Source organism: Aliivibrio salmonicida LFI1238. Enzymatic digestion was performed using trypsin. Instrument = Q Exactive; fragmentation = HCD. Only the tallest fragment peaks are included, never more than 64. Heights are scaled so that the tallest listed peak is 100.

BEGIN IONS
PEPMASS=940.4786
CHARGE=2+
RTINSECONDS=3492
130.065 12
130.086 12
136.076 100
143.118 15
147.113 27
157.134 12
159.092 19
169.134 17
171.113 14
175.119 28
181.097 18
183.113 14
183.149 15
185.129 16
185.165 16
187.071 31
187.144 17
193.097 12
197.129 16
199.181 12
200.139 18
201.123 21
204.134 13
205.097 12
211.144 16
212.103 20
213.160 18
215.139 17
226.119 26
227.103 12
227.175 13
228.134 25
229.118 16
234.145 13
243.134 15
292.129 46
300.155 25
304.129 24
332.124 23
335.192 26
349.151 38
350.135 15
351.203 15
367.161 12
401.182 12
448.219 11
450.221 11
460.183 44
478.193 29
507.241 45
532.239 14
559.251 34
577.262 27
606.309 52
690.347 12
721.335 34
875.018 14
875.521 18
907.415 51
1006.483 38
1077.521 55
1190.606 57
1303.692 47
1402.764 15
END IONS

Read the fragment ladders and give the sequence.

Precursor m/z = 940.4786, charge = 2+, neutral mass = 1878.943 Da.

Reading the y ions from the C-terminus, with water plus a proton (19.018) as the start:
y1 147.113: +128.095 = K
y2 234.145: +87.032 = S
y3 335.192: +101.047 = T
y4 450.221: +115.029 = D
y5 507.241: +57.020 = G
y6 606.309: +99.068 = V
y7 721.335: +115.026 = D
y8 907.415: +186.080 = W
y9 1006.483: +99.068 = V
y10 1077.521: +71.038 = A
y11 1190.606: +113.085 = L/I
y12 1303.692: +113.086 = L/I
y13 1402.764: +99.072 = V
Delta mass, final y ion to intact peptide (MH+): 477.19 = a gap (residues unknown)

Starting from a proton (1.007), the b series reads from the N-terminus:
b? 187.071: +186.064 = perhaps W, or A + D, or E + G (order unknown)
b? 350.135: +163.064 = Y
b? 478.193: +128.058 = Q
b? 577.262: +99.069 = V
b? 690.347: +113.085 = L/I

So far the sequence reads <186.064>YQVLLAVWDVGDTSK, with masses in place of the unread parts. Each L may be isoleucine.

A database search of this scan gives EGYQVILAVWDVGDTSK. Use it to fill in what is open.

186.064: EG, 186.064 by calculation
The whole peptide comes to 1878.936 Da, against 1878.943 measured.

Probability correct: 99%
Ions assigned: 147.113 is y_1, 234.145 is y_2, 335.192 is y_3, 450.221 is y_4, 507.241 is y_5, 606.309 is y_6, 721.335 is y_7, 907.415 is y_8, 1006.483 is y_9, 1077.521 is y_10, 1190.606 is y_11, 1303.692 is y_12, 1402.764 is y_13, 187.071 is b_2, 350.135 is b_3, 478.193 is b_4, 577.262 is b_5, 690.347 is b_6, 130.086 is y_1-NH3, 332.124 is b_3-H2O, 460.183 is b_4-H2O, 559.251 is b_5-H2O, 143.118 is int(AV-CO), 157.134 is int(LA-CO), 171.113 is int(AV), 185.129 is int(LA), 185.165 is int(VI-CO), 199.181 is int(IL-CO), 200.139 is int(QV-CO), 213.160 is int(VI), 227.175 is int(IL), 228.134 is int(QV), 292.129 is int(YQ), 349.151 is int(GYQ), 401.182 is int(VWD), 448.219 is int(GYQV), 136.076 is imm(Y), 159.092 is imm(W)